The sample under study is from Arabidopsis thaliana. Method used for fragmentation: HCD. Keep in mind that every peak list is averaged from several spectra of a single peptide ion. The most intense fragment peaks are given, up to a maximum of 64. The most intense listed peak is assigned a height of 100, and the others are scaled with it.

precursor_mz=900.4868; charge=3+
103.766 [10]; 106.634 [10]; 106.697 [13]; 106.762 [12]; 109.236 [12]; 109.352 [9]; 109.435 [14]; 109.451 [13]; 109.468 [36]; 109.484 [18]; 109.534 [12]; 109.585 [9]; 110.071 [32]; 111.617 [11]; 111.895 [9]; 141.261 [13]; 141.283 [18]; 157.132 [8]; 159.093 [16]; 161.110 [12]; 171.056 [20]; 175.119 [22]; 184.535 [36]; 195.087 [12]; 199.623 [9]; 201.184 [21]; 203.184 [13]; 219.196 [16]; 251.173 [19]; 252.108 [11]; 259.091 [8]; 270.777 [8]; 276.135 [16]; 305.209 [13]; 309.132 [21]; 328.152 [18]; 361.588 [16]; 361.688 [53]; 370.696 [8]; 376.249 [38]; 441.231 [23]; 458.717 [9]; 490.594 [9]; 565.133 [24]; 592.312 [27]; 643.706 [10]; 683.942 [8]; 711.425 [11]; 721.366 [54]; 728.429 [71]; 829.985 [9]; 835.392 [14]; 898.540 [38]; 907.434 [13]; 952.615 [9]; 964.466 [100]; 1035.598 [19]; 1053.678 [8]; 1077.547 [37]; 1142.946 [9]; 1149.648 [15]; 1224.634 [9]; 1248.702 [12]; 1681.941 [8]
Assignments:
| m/z | ion |
|---|---|
| 175.119 | y1 +R |
| 728.429 | y6 |
| 898.540 | y8 +GI |
| 1035.598 | y9 +H |
| 1149.648 | y10 +N |
| 1248.702 | y11 +V |
| 376.249 | b1 +(+304.21)-A |
| 592.312 | b3 +SE |
| 721.366 | b4 +E |
| 907.434 | b5 +W |
| 964.466 | b6 +G |
| 1077.547 | b7 +L |
| 1224.634 | b8 +F |
| 195.087 | int. HG |
| 252.108 | int. NH |
| 259.091 | int. EE |
| 276.135 | int. FQ |
| 309.132 | int. NHG |
| 328.152 | int. PTE |
| 441.231 | int. IPTE |
| 110.071 | imm(H) |
| 159.093 | imm(W) |
| 305.209 | cleaved tag |
Best hit: (+304.21)-ASEEWGLFQVVNHGIPTELIR - fairly high
Modified residues: an iTRAQ 8-plex tag on the N-terminus; Elemental formula: C116[13C]7H191N32[15N]O35; Bond coverage: 13 of 20